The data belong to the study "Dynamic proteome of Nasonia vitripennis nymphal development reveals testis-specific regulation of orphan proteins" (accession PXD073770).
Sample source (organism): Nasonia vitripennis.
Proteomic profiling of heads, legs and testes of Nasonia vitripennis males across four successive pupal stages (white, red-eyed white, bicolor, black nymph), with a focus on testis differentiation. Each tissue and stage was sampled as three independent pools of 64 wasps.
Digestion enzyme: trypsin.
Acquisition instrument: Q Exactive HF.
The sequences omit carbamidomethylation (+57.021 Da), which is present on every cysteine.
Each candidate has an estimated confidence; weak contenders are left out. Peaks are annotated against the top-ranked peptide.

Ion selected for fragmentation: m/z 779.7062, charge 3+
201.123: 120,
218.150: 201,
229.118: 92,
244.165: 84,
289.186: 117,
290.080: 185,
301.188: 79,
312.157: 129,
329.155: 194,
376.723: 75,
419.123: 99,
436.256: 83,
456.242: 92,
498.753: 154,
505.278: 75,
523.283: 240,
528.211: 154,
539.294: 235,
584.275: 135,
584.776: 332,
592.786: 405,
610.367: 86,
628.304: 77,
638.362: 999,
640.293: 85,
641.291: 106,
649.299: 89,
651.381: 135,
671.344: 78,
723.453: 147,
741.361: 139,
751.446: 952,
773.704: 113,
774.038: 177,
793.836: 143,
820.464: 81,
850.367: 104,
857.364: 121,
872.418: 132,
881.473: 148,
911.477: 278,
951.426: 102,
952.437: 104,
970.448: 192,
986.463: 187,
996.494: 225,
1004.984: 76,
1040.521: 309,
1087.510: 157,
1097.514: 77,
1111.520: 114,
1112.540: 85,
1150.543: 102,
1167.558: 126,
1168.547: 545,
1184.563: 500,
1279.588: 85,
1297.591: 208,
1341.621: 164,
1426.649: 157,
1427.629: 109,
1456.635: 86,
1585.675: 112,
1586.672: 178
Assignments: 638.36 b6 | 751.45 b7 | 1168.55 y11 | 584.78 y11 2+ | 1040.52 b9 | 911.48 b8 | 523.28 y5 | 539.29 b5 | 996.49 y9 | 1297.59 y12 | 218.15 y2 | 329.16 b3 | 290.08 internal-CE | 1586.67 y14 | 774.04 precursor-NH3 3+ | 1341.62 b12 | 1426.65 y13 | 498.75 y9 2+ | 881.47 y8 | 723.45 a7 | 793.84 y14 2+ | 741.36 y20 3+ | 651.38 y6 | 201.12 y2-NH3 | 289.19 y3 | 1111.52 y10 | 773.70 precursor-H2O 3+ | 1585.68 b14 | 850.37 y15 2+ | 951.43 b17 2+ | 1150.54 y11-H2O | 419.12 internal-CEE | 456.24 b8 2+ | 649.30 y12 2+ | 1456.64 b13 | 610.37 a6 | 1279.59 y12-H2O | 640.29 y12-H2O 2+ | 436.26 y4 | 1004.98 y18 2+ | 505.28 y5-H2O | 376.72 y7 2+
Rank 1: DGRPIVICEEGDDETKSFAAK, probability 0.99
Molecular formula: C98H157N27O37S
Monoisotopic mass: 2336.0954 Da
Precursor error: +0.6 ppm
Intensity explained: 72%
Backbone bonds with an ion: 17 of 20
Protein match: glutamine--fructose-6-phosphate transaminase (isomerizing) (100122547, A0A7M7IND0)
Protein positions: 624-644
Neutral mass: 2336.097 Da
Stretches of unproven order: G2-R3, P4-I5, A20-K21